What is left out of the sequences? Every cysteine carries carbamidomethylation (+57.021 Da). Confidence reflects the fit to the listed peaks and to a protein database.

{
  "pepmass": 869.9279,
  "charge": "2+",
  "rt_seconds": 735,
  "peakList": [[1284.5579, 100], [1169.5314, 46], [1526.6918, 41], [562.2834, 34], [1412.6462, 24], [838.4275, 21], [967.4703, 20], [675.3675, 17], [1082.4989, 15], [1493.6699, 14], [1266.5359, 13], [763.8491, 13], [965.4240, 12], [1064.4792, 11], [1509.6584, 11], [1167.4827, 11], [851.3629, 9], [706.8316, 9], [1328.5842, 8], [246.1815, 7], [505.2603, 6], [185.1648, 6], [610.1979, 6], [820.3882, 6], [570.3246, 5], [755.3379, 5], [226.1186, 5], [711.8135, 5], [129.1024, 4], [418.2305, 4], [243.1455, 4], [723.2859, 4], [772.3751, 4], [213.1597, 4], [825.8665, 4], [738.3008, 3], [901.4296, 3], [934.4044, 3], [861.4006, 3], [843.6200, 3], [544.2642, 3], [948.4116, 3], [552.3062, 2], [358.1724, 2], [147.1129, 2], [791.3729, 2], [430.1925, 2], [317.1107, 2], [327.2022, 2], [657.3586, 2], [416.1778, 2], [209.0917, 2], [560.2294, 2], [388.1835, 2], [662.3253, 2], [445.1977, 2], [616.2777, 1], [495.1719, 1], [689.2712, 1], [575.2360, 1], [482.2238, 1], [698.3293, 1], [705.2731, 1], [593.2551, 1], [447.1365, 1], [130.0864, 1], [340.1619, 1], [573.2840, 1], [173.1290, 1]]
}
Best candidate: VINKDSDEYIGSGDVK, 0.99
Precursor error: -0.5 ppm | Cleavages seen: 14 of 15 | Neutral mass: 1737.841 Da
Explained peaks: y1-H2O+ at 129.1024 | y1-NH3+ at 130.0864 | y1+ at 147.1129 | a2+ at 185.1648 | b2+ at 213.1597 | int. NK at 243.1455 | y2+ at 246.1815 | int. GSGD at 317.1107 | b3+ at 327.2022 | int. NKD at 358.1724 | y4+ at 418.2305 | int. DSDE at 447.1365 | int. SDEY at 495.1719 | y5+ at 505.2603 | y6-H2O+ at 544.2642 | b5-H2O+ at 552.3062 | y6+ at 562.2834 | b5+ at 570.3246 | b6+ at 657.3586 | y7+ at 675.3675 | y13++ at 706.8316 | y14-NH3++ at 755.3379 | y14++ at 763.8491 | b7+ at 772.3751 | y15++ at 820.3882 | y8+ at 838.4275 | b8+ at 901.4296 | y9+ at 967.4703 | b9+ at 1064.4792 | y10+ at 1082.4989 | y11+ at 1169.5314 | y12-H2O+ at 1266.5359 | y12+ at 1284.5579 | y13+ at 1412.6462 | b14+ at 1493.6699 | y14-NH3+ at 1509.6584 | y14+ at 1526.6918

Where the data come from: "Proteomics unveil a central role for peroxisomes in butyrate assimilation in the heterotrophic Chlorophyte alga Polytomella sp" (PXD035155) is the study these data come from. Sample from Polytomella sp. SAG 198.80. Experimental condition: strain: SAG 198.80; material: cells; medium: HAP medium with acetate (1 gC/L); time: exponential growth phase. Digested with trypsin. Instrument: Q Exactive HF.